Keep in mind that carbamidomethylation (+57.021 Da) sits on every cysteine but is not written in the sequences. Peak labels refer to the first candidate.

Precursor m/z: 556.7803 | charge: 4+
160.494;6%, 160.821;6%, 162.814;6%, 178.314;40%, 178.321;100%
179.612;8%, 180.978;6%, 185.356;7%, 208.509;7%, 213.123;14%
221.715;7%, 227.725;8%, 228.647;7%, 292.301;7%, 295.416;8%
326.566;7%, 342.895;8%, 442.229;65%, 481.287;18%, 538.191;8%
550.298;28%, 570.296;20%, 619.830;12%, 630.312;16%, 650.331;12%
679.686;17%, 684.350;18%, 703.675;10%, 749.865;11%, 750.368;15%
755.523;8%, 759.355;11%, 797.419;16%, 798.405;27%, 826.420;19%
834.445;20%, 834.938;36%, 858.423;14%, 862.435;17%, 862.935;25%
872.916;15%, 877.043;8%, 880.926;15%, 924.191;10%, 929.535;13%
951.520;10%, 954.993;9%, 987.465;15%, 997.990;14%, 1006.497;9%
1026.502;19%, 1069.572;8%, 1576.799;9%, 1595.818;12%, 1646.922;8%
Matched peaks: c5 (481.287), c10²⁺ (570.296), c11²⁺ (619.830), z5 (630.312), z11²⁺ (650.331), c18³⁺ (679.686), c12²⁺ (684.350), z18³⁺ (703.675), z6 (759.355), c7 (797.419), c14²⁺ (798.405), z7 (858.423), c15²⁺ (862.435), c15²⁺+i (862.935), z14²⁺ (872.916), y14²⁺ (880.926), c17²⁺ (954.993), z8 (987.465), z16²⁺ (997.990), z17²⁺ (1026.502), c14 (1595.818)
Candidates, best first:
1. VGGLHRCEGRVEVEQKGQW (0.99)
Mods: only the fixed ones
Chemical formula: C94H150N32O29S
Matched intensity: 38%
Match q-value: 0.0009
Source protein: CD5 antigen-like (CD5L, O43866)
Precursor neutral mass: 2223.092 Da
Order not fixed by the main ion series: L4-H5, R6-C7, G9-R10, K16-G17

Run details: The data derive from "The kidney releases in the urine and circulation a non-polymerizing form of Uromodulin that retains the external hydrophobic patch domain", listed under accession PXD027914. The sample was sourced from Homo sapiens. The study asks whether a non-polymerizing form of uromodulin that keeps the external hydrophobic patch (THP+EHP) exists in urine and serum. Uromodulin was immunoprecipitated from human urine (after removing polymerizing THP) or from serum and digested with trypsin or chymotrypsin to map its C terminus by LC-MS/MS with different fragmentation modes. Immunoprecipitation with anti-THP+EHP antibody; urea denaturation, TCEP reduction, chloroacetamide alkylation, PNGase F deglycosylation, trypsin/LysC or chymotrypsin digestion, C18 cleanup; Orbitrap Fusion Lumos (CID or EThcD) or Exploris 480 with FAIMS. Sample details: method: Orbitrap Fusion Lumos, chymotrypsin digest, EThcD. Enzyme: chymotrypsin. The spectra were recorded with EThcD fragmentation.